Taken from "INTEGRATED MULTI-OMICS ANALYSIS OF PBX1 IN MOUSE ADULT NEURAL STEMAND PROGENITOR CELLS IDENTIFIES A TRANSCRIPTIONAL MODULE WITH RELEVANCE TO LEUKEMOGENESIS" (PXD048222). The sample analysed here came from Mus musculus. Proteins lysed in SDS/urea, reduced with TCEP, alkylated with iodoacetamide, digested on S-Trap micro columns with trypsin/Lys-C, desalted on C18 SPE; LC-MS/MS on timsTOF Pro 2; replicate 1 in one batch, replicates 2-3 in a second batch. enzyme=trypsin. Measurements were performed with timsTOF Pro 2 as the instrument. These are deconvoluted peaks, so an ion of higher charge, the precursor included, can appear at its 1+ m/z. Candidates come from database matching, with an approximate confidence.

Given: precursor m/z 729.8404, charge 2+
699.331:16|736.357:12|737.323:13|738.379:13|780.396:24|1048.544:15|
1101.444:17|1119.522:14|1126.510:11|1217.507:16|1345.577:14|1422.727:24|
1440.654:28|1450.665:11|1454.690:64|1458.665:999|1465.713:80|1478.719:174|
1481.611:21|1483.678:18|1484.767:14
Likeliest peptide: LKTEC[+57.0215]GC[+57.0215]QFTSK - toss-up
Observed mass: 1457.666 Da
Labelled peaks: y10 = 1217.507; y11 = 1345.577; p = 1458.665